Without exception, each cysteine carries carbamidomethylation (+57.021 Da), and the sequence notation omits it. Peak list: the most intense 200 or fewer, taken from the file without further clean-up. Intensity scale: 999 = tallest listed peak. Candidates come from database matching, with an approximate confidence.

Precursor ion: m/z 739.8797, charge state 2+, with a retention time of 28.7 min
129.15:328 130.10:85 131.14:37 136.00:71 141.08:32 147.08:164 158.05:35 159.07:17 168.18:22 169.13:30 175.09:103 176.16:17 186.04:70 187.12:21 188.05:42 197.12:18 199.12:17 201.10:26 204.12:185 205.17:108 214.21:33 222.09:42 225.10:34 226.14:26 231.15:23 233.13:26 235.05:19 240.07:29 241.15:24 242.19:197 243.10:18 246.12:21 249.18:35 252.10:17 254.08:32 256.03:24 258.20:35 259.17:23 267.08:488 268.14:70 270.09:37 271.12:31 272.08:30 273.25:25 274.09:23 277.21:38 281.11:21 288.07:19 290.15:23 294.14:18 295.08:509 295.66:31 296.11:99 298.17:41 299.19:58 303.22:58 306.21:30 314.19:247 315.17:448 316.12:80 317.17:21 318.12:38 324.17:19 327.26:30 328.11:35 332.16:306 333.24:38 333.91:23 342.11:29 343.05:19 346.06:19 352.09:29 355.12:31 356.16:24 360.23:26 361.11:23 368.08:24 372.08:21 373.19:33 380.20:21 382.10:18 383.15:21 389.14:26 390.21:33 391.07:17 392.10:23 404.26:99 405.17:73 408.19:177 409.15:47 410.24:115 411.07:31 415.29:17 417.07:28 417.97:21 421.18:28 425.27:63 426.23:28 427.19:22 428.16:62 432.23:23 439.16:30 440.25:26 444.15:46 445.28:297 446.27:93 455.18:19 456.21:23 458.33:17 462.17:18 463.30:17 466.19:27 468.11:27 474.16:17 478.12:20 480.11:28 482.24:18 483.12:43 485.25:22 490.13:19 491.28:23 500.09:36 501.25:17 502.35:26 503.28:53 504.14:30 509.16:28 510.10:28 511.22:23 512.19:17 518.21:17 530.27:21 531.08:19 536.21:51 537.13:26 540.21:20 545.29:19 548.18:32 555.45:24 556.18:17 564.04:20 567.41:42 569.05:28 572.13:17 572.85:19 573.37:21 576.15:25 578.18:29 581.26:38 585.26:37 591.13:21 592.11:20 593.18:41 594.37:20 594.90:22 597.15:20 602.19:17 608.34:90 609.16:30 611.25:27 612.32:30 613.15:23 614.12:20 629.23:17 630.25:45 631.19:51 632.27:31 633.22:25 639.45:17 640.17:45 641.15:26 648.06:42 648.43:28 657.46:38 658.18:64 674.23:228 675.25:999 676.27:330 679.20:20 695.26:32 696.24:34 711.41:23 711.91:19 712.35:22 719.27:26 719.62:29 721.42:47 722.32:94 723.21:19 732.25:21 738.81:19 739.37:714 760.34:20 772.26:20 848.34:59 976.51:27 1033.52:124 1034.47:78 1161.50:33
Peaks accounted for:
y1-H2O: 129.15
y1: 147.08
y2: 246.12
a3: 290.15
y3: 303.22
b3: 318.12
y4: 404.26
b4: 446.27
b12-H2O(2+): 608.34
b7: 760.34
y10: 1033.52
y10 iso1: 1034.47
Peptide candidates:
1. GM[Oxidation]LKGQESEVTGVK 0.90
Modifications: oxidation on M2 | Formula: C61H107N17O23S | Calculated mass: 1477.7446 Da | Precursor mass error: +0.1 ppm | Explained intensity: 10% | Source protein: Elongation factor G (fusA, P0A6N0) | Residues: 640-653 | Species: Escherichia coli | Observed mass: 1477.745 Da | Order taken from the database: G1-L3, G5-E7, S8-V10

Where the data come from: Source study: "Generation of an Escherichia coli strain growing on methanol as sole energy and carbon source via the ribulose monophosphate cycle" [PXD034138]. Organism(s): Escherichia coli. Sample details: material: cells. Cleavage enzyme: trypsin. Data acquired on Orbitrap Fusion Lumos. Expect fragment mass errors of up to 0.5 m/z.